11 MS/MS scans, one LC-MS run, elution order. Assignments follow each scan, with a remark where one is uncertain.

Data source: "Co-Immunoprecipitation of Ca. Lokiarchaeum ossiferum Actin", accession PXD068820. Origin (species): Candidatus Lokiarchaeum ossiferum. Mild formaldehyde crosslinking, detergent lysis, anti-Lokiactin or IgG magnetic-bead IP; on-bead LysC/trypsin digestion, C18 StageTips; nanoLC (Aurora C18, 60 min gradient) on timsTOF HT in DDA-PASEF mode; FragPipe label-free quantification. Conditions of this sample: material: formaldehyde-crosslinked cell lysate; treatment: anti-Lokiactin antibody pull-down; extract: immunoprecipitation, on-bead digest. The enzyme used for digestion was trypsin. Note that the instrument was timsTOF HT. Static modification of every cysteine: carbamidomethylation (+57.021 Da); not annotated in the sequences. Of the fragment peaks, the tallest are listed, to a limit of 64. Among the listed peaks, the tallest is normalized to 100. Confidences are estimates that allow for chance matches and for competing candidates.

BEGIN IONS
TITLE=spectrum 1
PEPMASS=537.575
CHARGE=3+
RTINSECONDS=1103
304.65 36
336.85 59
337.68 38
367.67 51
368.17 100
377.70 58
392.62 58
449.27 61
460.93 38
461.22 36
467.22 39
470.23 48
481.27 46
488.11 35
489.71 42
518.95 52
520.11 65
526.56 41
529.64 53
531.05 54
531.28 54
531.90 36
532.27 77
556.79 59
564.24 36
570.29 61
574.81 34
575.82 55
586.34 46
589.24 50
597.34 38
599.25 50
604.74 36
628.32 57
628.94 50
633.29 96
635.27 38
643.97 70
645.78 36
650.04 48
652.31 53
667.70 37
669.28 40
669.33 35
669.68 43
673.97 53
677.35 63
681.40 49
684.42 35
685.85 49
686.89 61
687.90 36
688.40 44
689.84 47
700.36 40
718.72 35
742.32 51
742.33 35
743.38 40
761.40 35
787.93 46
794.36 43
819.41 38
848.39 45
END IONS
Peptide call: SERDFQNTYHGEK [very likely, 90%]
Molecular formula: C68H99N21O25
Calculated mass: 1609.7121 Da
Intensity explained: 12%
Bond coverage: 5 of 12
Organism: Candidatus Lokiarchaeum
Residues the ladder does not order: S1-F5, H10-K13
Labelled peaks: 633.29 y5, 367.67 y6^2, 470.23 y4, 848.39 y7, 489.71 b8^2, 635.27 b5, 531.90 precursor-17^3

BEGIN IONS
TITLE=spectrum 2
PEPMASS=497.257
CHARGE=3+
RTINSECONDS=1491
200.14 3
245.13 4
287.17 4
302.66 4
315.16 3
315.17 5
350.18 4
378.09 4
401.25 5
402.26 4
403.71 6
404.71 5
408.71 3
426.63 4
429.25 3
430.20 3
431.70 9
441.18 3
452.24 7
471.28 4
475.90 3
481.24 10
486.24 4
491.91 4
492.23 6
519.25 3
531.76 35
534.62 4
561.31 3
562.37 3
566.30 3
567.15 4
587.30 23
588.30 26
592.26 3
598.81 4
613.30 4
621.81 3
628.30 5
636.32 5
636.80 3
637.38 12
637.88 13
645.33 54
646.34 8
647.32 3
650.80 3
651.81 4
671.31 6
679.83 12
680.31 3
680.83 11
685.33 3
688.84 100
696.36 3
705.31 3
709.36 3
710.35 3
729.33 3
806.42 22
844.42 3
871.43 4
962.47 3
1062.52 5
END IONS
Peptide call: ISNITVEEDSARR [near certain, 99%]
Molecular formula: C60H104N20O24
Calculated mass: 1488.7532 Da
Intensity explained: 57%
Bond coverage: 8 of 12
Organism: Candidatus Lokiarchaeum
Residues the ladder does not order: D9-S10, A11-R13
Labelled peaks: 688.84 y12^2, 645.33 y11^2, 531.76 y9^2, 588.30 y10^2, 587.30 y5-17, 679.83 y12-18^2, 481.24 y8^2, 431.70 y7^2, 1062.52 y9, 315.17 b3, 636.32 y11-18^2, 302.66 y5^2, 402.26 y3, 471.28 y4-18, 287.17 a3, 636.80 y11-17^2

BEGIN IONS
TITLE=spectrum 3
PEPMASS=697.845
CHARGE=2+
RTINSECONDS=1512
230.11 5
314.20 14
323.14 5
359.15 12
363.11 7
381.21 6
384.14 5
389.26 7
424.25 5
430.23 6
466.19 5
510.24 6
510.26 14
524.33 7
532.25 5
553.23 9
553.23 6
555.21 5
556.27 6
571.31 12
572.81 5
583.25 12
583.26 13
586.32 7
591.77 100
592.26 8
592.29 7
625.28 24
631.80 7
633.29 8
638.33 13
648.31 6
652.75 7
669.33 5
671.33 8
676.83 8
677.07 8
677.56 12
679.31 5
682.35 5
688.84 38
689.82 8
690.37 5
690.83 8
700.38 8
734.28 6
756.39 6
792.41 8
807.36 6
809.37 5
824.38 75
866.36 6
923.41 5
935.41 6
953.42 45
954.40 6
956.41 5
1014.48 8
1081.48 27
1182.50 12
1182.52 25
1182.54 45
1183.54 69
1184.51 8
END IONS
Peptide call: VITQEQADEYAK [near certain, 99%]
Molecular formula: C60H95N15O23
Calculated mass: 1393.6725 Da
Intensity explained: 53%
Bond coverage: 8 of 11
Organism: Candidatus Lokiarchaeum
Residues the ladder does not order: Q6-A7, Y10-K12
Labelled peaks: 591.77 y10^2, 824.38 y7, 953.42 y8, 688.84 precursor-18^2, 1081.48 y9, 1182.52 y10, 625.28 y5, 314.20 b3, 510.26 y4, 571.31 b5, 359.15 internal TQE, 583.25 y10-17^2, 1014.48 b9, 807.36 y7-17, 381.21 y3, 935.41 y8-18, 648.31 y11^2, 424.25 b4-18, 532.25 y9-18^2, 682.35 b6-17, 230.11 internal TQ

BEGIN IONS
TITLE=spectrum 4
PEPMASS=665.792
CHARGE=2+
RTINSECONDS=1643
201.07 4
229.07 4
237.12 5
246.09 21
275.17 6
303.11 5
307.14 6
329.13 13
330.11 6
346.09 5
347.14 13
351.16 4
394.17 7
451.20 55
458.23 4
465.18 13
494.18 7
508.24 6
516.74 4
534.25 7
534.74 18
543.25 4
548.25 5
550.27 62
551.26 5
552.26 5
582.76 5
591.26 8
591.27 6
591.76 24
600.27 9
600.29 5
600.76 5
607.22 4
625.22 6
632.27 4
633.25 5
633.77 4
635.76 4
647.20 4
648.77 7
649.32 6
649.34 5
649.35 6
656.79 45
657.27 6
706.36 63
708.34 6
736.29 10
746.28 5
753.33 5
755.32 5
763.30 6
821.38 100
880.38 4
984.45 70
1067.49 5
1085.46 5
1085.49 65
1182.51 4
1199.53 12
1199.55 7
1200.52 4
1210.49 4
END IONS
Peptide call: MNTYDGVVGSCK [near certain, 99%]
Molecular formula: C54H87N15O20S2
Calculated mass: 1329.5693 Da
Intensity explained: 78%
Bond coverage: 10 of 11
Organism: Candidatus Lokiarchaeum
Residues the ladder does not order: C11-K12
Labelled peaks: 821.38 y8, 984.45 y9, 1085.49 y10, 706.36 y7, 550.27 y5, 451.20 y4, 656.79 precursor-18^2, 591.76 y11-17^2, 246.09 b2, 534.74 y10-17^2, 329.13 b3-18, 347.14 b3, 1199.53 y11, 600.27 y11^2, 394.17 y3, 534.25 y10-18^2, 494.18 internal NTYD, 763.30 b7-18, 330.11 b3-17, 591.27 y11-18^2, 625.22 b5, 657.27 precursor-17^2, 307.14 y2, 1067.49 y10-18, 649.34 y6, 1182.51 y11-17, 880.38 b8, 607.22 b5-18, 543.25 y10^2, 229.07 b2-17

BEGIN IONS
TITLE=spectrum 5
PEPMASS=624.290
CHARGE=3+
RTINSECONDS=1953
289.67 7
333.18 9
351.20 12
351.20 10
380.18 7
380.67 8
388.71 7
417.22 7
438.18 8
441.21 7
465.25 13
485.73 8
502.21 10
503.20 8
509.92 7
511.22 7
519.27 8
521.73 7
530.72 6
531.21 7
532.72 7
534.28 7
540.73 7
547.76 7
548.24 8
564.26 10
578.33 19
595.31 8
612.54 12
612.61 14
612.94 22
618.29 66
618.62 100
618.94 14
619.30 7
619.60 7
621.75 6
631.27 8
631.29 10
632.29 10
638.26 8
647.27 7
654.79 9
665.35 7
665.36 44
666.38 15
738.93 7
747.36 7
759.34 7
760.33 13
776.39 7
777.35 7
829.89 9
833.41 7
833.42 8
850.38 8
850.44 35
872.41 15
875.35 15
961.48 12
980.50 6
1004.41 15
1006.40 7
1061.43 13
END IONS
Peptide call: QSFREEDEGQSLNFGK [very likely, 90%]
Molecular formula: C79H119N23O30
Calculated mass: 1869.8493 Da
Intensity explained: 61%
Bond coverage: 7 of 15
Organism: Candidatus Lokiarchaeum
Residues the ladder does not order: Q1-R4, D7-E8, G9-Q10, F14-K16
Labelled peaks: 618.62 precursor-17^3, 618.29 precursor-18^3, 665.36 y6, 850.44 y8, 578.33 y5, 1004.41 b8-17, 875.35 b7-17, 465.25 y4, 1061.43 b9-17, 760.33 b6-17, 961.48 y9-18, 351.20 y3, 502.21 b8-18^2, 631.29 b5-17, 438.18 b7-17^2, 519.27 b4, 380.67 b6-17^2, 638.26 b11-18^2, 417.22 y8-17^2, 531.21 b9-17^2, 289.67 y5^2, 759.34 b6-18, 380.18 b6-18^2, 547.76 y10^2, 647.27 b11^2, 833.41 y8-17, 776.39 y7-17, 777.35 b6, 511.22 b8^2, 530.72 b9-18^2

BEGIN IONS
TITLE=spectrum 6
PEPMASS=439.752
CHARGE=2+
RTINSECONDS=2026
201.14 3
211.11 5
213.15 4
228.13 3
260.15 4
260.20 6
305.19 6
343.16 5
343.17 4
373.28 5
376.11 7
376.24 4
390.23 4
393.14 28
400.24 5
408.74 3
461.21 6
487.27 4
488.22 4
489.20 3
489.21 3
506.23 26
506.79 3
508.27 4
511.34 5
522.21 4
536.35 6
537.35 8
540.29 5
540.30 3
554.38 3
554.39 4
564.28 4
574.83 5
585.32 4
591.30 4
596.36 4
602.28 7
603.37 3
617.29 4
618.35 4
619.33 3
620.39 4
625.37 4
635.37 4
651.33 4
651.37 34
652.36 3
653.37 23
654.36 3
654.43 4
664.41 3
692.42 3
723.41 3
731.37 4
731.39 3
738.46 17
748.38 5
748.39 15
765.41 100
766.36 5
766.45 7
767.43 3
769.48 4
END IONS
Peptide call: INDYILK [near certain, 98%]
Molecular formula: C41H67N9O12
Calculated mass: 877.4909 Da
Intensity explained: 51%
Bond coverage: 5 of 6
Organism: Candidatus Lokiarchaeum
Residues the ladder does not order: L6-K7
Labelled peaks: 765.41 y6, 651.37 y5, 393.14 internal NDY, 506.23 b4, 748.39 y6-17, 602.28 b5-17, 260.20 y2, 536.35 y4, 211.11 b2-17, 373.28 y3, 343.16 b3, 488.22 b4-18, 489.20 b4-17, 228.13 b2

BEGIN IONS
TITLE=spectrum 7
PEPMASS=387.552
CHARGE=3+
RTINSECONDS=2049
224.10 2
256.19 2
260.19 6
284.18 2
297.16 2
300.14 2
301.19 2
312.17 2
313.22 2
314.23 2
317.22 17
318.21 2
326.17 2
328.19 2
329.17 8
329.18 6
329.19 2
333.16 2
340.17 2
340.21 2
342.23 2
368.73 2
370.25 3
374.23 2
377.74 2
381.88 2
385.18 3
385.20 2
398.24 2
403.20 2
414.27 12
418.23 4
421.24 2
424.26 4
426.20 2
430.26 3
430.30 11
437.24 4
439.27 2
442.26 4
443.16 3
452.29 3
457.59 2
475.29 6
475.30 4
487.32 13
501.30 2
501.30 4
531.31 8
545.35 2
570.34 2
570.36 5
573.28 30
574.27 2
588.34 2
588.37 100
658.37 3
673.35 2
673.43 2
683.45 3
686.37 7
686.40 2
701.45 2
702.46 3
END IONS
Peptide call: IRGMDLTNIK [very likely, 90%]
Molecular formula: C49H89N15O15S
Calculated mass: 1159.6383 Da
Intensity explained: 50%
Bond coverage: 4 of 9
Organism: Candidatus Lokiarchaeum
Residues the ladder does not order: I1-D5, I9-K10
Labelled peaks: 588.37 y5, 573.28 b5, 686.37 b6, 329.18 internal LTN, 260.19 y2, 475.29 y4, 570.36 y5-18, 442.26 internal LTNI, 658.37 a6, 374.23 y3, 385.20 b7-18^2, 381.88 precursor-17^3

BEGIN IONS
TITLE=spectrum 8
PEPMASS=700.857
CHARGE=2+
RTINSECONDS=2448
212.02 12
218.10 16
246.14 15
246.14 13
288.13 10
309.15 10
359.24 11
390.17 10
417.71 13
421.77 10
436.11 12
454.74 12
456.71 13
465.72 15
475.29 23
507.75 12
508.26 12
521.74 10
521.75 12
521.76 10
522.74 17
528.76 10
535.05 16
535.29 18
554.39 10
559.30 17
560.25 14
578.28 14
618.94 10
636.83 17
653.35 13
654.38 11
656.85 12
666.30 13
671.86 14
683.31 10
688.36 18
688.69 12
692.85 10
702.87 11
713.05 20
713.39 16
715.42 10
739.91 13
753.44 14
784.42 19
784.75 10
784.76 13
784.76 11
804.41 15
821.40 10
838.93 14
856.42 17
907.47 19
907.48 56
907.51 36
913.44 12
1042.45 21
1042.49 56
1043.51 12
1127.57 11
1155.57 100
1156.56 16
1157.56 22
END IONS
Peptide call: KGFPEPAEGEILN [very likely, 90%]
Molecular formula: C63H97N15O21
Calculated mass: 1399.6983 Da
Intensity explained: 25%
Bond coverage: 5 of 12
Organism: Candidatus Lokiarchaeum
Residues the ladder does not order: K1-E5, P6-E8, L12-N13
Labelled peaks: 1155.57 b11, 1042.49 b10, 559.30 b5, 856.42 b8, 578.28 b11^2, 246.14 y2, 521.75 b10^2, 913.44 b9, 359.24 y3, 1127.57 a11

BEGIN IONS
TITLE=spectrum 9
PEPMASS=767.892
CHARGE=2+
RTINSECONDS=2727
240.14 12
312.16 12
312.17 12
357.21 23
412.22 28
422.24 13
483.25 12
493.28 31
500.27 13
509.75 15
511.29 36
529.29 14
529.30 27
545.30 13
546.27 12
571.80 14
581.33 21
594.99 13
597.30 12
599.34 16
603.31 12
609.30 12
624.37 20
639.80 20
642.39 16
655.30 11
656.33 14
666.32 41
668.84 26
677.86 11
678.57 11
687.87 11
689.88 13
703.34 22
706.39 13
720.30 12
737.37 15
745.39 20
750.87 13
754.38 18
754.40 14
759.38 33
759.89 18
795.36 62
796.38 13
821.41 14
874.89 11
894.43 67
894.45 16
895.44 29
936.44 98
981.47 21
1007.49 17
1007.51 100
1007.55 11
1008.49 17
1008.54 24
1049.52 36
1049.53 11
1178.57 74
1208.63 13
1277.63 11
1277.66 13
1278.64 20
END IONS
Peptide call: GTVVELDDNQFGIK [very likely, 90%]
Molecular formula: C67H107N17O24
Calculated mass: 1533.7675 Da
Intensity explained: 23%
Bond coverage: 6 of 13
Organism: Candidatus Lokiarchaeum
Residues the ladder does not order: G1-V3, N9-K14
Labelled peaks: 936.44 y8, 1178.57 y10, 759.38 precursor-17^2, 357.21 b4, 581.33 b6-18, 599.34 b6, 821.41 y7, 706.39 y6, 240.14 b3-18, 1277.63 y11, 1049.53 y9
Apparently also in the isolation window: AGVTTVIVEGAEAYR, charge 2, m/z 768.40; its peaks: 609.30 y5, 642.39 b7, 666.32 y6, 795.36 y7, 894.43 y8, 1007.51 y9

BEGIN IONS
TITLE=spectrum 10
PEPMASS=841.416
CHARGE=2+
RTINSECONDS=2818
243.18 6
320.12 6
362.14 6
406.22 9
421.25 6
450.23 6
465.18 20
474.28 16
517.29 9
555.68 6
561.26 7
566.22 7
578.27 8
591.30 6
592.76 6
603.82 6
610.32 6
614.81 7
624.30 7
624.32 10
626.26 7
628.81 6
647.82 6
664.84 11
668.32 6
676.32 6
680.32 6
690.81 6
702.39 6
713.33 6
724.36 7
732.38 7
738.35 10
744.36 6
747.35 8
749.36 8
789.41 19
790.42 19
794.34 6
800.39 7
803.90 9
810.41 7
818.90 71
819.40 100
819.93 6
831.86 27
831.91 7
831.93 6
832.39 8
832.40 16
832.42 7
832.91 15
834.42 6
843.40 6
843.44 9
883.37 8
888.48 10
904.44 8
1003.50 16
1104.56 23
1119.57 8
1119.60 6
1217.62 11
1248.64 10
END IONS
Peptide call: MGFELTDVSQEGLQK [very likely, 90%]
Molecular formula: C72H116N18O26S
Calculated mass: 1680.8029 Da
Intensity explained: 22%
Bond coverage: 6 of 14
Organism: Candidatus Lokiarchaeum
Residues the ladder does not order: M1-E4, Q10-K15
Labelled peaks: 1104.56 y10, 465.18 b4, 789.41 y7, 832.40 precursor-18^2, 1003.50 y9, 832.91 precursor-17^2, 664.84 y12-18^2, 1217.62 y11, 888.48 y8, 578.27 b5, 794.34 b7, 702.39 y6

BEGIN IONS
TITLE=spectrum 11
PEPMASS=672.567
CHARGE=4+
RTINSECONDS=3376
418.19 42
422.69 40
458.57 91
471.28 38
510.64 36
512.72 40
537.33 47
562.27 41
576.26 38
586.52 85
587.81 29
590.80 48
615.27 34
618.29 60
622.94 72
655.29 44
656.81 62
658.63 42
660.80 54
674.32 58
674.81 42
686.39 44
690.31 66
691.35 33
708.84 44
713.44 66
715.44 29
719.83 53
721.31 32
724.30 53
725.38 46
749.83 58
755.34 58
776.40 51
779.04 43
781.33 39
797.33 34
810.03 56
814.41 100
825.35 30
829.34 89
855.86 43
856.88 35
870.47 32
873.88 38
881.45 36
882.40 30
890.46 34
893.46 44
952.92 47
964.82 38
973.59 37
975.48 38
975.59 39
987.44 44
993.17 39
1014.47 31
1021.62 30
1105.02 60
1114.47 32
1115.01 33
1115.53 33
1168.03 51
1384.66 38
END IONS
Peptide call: SIPYPDNHFDVVYSYNTIFHMK [toss-up, 60%]
Labelled peaks: 1105.02 y18-18^2, 776.40 y6, 562.27 y4, 1384.66 b12, 890.46 y7